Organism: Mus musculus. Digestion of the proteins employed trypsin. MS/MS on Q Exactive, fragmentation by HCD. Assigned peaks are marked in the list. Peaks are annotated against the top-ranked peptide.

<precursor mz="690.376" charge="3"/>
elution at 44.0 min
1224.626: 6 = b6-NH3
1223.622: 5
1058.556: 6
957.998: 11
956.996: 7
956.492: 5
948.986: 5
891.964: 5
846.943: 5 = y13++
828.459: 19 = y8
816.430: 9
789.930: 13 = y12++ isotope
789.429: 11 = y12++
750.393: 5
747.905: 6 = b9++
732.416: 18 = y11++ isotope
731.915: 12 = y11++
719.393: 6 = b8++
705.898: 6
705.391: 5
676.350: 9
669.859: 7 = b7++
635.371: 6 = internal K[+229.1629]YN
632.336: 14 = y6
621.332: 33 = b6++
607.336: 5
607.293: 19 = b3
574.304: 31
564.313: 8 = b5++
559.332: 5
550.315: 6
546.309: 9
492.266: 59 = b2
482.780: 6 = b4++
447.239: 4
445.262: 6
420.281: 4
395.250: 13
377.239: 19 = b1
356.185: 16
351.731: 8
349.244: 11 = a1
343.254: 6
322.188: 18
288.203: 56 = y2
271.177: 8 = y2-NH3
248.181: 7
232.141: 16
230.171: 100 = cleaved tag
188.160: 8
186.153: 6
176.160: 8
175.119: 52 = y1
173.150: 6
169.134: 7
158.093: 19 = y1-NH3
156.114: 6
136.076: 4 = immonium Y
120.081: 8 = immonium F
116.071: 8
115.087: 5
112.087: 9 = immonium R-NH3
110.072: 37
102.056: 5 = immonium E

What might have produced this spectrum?
- [+229.1629]-FN[+0.9840]DK[+229.1629]YNPVGASELR [99%]

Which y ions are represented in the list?
y1, y2, y6, y8, y11, y12 and y13.